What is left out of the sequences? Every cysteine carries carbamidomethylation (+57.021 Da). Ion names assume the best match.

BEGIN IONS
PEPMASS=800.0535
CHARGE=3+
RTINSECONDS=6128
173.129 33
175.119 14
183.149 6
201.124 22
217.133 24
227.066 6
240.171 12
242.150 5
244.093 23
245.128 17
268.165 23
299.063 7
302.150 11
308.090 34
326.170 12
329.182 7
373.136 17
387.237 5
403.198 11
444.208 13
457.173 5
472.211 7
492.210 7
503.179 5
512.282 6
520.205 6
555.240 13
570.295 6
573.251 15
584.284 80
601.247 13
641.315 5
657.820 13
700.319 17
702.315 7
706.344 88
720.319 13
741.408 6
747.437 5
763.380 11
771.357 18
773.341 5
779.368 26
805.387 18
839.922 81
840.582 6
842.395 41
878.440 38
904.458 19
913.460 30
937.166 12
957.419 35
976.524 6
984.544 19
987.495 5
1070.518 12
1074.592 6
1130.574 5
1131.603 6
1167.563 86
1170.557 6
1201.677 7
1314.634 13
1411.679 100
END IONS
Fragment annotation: [(175.119, "y1 +R"), (472.211, "y3 +CH"), (601.247, "y4 +E"), (700.319, "y5 +V"), (771.357, "y6 +A"), (842.395, "y7 +A"), (957.419, "y8 +D"), (1070.518, "y9 +L"), (1167.563, "y10 +P"), (584.284, "y10^2+"), (1314.634, "y11 +F"), (657.820, "y11^2+"), (1411.679, "y12 +P"), (706.344, "y12^2+"), (839.922, "y15^2+ +PGI"), (913.460, "y16^2+ +F"), (201.124, "b2 +SL"), (329.182, "b3 +Q"), (444.208, "b4 +D"), (573.251, "b5 +E"), (720.319, "b6 +F"), (904.458, "y16-H2O^2+"), (555.240, "b5-H2O"), (702.315, "b6-H2O"), (173.129, "a2"), (217.133, "FP-CO internal"), (242.150, "LQ internal"), (244.093, "QD internal"), (245.128, "FP internal"), (268.165, "PGI internal"), (302.150, "FPG internal"), (326.170, "PLD internal"), (373.136, "QDE internal"), (520.205, "QDEF internal"), (570.295, "PFPLD internal")]
Rank 1: SLQDEFPGIPFPLDAAVECHR, very strong, 99%
Formula: C107H160N28O33S | Precursor error: -1.5 ppm | Matched intensity: 76% | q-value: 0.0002 | Neutral mass: 2397.139 Da

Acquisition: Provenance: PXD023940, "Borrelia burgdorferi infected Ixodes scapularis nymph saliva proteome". Experimental condition: organism: Ixodes scapularis; material: saliva. The digest was prepared with trypsin. Data were collected on Q Exactive.